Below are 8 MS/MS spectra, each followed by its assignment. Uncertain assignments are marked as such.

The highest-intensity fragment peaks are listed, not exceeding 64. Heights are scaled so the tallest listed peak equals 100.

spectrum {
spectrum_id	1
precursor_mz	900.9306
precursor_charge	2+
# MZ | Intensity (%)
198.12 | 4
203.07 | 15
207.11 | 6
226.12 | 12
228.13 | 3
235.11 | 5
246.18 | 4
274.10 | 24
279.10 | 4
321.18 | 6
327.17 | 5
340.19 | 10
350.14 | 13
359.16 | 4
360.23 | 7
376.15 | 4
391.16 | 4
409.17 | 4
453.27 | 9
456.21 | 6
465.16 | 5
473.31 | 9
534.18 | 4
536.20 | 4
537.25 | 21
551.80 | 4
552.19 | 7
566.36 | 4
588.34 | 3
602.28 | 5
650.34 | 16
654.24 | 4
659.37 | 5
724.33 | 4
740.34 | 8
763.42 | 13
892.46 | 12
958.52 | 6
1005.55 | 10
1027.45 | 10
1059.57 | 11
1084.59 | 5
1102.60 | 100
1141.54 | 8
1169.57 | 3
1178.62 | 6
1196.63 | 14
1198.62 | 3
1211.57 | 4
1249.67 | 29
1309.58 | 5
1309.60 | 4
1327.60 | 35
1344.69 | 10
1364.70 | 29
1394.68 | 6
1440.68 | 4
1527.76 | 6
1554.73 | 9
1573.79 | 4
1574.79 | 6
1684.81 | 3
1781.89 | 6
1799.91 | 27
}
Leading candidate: SDAYDFPLEIISESSK (99%)
Neutral mass: 1799.847 Da
Peak annotations:
m/z 203.07: b2
m/z 207.11: int(AY-CO)
m/z 235.11: int(AY)
m/z 274.10: b3
m/z 279.10: int(YD)
m/z 321.18: y3
m/z 340.19: int(PLE)
m/z 350.14: int(DAY)
m/z 453.27: int(PLEI)
m/z 465.16: int(DAYD)
m/z 534.18: b5-H2O
m/z 537.25: y5
m/z 551.80: y10++
m/z 552.19: b5
m/z 566.36: int(PLEII)
m/z 650.34: y6
m/z 763.42: y7
m/z 892.46: y8
m/z 1005.55: y9
m/z 1084.59: y10-H2O
m/z 1102.60: y10
m/z 1249.67: y11
m/z 1364.70: y12
m/z 1527.76: y13

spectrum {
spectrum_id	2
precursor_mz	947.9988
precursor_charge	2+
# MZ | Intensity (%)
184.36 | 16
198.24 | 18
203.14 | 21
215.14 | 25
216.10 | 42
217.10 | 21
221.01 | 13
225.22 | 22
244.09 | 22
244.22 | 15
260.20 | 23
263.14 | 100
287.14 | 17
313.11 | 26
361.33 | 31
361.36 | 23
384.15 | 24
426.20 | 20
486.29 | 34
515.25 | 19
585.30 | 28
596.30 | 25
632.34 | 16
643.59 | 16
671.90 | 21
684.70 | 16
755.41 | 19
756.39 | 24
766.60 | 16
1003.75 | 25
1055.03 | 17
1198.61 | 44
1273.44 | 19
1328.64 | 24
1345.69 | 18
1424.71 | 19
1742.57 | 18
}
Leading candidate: ENSIAVAATNNLFIFSAL (90%)
Neutral mass: 1893.983 Da
Peak annotations:
m/z 203.14: y2
m/z 216.10: a2
m/z 244.09: b2
m/z 287.14: int(ATN)
m/z 313.11: b3-H2O
m/z 426.20: b4-H2O
m/z 515.25: b5
m/z 596.30: b6-H2O
m/z 756.39: b8
m/z 1198.61: b12
m/z 1328.64: b13-NH3
m/z 1345.69: b13

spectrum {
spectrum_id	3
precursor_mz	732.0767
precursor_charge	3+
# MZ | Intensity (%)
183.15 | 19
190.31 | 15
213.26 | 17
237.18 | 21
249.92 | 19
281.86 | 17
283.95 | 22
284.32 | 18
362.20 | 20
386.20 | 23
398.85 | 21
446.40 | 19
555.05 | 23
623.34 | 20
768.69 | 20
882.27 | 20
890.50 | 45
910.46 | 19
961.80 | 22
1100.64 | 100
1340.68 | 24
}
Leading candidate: SGIQLGPEQLAPLMTVLGLEK (60%)
Neutral mass: 2193.208 Da
Peak annotations:
m/z 386.20: b4
m/z 890.50: y8
m/z 910.46: b9
m/z 1100.64: y10

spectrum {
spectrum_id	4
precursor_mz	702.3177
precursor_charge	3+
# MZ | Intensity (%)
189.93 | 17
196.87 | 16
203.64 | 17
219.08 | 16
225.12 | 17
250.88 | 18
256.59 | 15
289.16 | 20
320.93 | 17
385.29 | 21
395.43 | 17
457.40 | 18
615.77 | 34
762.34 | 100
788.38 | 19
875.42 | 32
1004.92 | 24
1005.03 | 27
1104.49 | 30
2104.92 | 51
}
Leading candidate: KEEDKADNANDISQEENR (60%)
Neutral mass: 2103.931 Da
Peak annotations:
m/z 289.16: y2
m/z 615.77: b11++
m/z 762.34: y6
m/z 875.42: y7
m/z 1104.49: y9

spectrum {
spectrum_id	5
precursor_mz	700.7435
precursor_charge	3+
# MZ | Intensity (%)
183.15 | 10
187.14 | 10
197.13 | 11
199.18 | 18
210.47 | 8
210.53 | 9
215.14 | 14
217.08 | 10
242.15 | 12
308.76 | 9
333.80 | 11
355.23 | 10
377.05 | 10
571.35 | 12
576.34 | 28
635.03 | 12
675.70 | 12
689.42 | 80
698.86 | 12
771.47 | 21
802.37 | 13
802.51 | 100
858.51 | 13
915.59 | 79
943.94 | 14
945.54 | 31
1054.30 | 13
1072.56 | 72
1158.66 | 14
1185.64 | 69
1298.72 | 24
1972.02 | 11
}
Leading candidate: KVETISLEDGLLLLTQTVK (90%)
Neutral mass: 2099.209 Da
Peak annotations:
m/z 187.14: int(TI-CO)
m/z 197.13: int(TI-H2O)
m/z 215.14: int(TI)
m/z 571.35: b5
m/z 576.34: y5
m/z 689.42: y6
m/z 771.47: b7
m/z 802.51: y7
m/z 915.59: y8
m/z 1072.56: b10
m/z 1185.64: b11
m/z 1298.72: b12

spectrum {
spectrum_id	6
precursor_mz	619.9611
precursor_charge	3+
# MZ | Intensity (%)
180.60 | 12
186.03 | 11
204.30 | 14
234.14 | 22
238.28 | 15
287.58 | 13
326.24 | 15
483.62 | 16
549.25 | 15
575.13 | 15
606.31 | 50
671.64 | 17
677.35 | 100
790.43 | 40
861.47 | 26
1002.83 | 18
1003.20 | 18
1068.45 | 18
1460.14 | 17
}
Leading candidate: QHNNNSNSTAIAATAESK (90%)
Neutral mass: 1856.861 Da
Peak annotations:
m/z 234.14: y2
m/z 606.31: y6
m/z 677.35: y7
m/z 790.43: y8
m/z 861.47: y9
m/z 1068.45: b10

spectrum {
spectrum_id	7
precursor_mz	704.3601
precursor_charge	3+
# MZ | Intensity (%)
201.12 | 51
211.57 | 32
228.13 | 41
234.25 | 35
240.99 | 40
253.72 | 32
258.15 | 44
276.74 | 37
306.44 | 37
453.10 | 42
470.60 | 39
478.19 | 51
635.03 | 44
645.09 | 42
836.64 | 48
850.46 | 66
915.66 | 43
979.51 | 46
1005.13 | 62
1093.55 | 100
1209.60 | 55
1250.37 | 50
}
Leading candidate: TDNFLGGLTVNEFVQELSK (60%)
Neutral mass: 2110.058 Da
Peak annotations:
m/z 228.13: int(LGG)
m/z 478.19: b4
m/z 850.46: y7
m/z 979.51: y8
m/z 1093.55: y9

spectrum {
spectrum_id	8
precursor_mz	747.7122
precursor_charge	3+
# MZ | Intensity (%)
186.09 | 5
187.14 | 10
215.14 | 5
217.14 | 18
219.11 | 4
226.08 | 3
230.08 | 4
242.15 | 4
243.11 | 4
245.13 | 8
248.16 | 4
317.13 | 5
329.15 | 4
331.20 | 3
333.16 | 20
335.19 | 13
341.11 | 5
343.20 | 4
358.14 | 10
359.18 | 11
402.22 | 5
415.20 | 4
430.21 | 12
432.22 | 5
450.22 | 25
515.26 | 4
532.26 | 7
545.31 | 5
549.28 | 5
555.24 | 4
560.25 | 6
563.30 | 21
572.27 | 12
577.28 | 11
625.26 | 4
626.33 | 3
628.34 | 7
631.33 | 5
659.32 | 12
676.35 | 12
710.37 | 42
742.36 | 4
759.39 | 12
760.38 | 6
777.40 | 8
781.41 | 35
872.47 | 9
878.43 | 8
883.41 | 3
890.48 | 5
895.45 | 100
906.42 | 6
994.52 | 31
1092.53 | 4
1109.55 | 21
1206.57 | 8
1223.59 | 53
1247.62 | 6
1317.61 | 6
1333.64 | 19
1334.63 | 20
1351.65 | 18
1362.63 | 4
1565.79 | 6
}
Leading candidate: LMNAFVTIQNDVNAFIDSTK (99%)
Neutral mass: 2240.115 Da
Peak annotations:
m/z 186.09: int(NA)
m/z 187.14: int(TI-CO)
m/z 215.14: int(TI)
m/z 217.14: a2
m/z 219.11: int(AF)
m/z 230.08: int(ND)
m/z 242.15: int(IQ)
m/z 243.11: int(QN)
m/z 245.13: b2
m/z 248.16: y2
m/z 317.13: int(MNA)
m/z 329.15: int(NDV)
m/z 333.16: int(NAF)
m/z 335.19: y3
m/z 343.20: int(TIQ)
m/z 358.14: int(QND)
m/z 359.18: b3
m/z 402.22: a4
m/z 430.21: b4
m/z 432.22: int(NAFV)
m/z 450.22: y4
m/z 549.28: a5
m/z 560.25: b5-NH3
m/z 563.30: y5
m/z 577.28: b5
m/z 659.32: b6-NH3
m/z 676.35: b6
m/z 710.37: y6
m/z 759.39: b7-H2O
m/z 760.38: b7-NH3
m/z 777.40: b7
m/z 781.41: y7
m/z 872.47: b8-H2O
m/z 878.43: y8-NH3
m/z 890.48: b8
m/z 895.45: y8
m/z 994.52: y9
m/z 1109.55: y10
m/z 1206.57: y11-NH3
m/z 1223.59: y11
m/z 1247.62: b11
m/z 1333.64: y12-H2O
m/z 1334.63: y12-NH3
m/z 1351.65: y12
m/z 1565.79: y14

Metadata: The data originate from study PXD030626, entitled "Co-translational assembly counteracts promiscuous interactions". Sample source (organism): Saccharomyces cerevisiae. Cleavage enzyme: trypsin. Instrument for these spectra: Orbitrap Fusion Lumos. Multiply charged fragments may be listed at their singly charged m/z, since the data were charge-deconvoluted.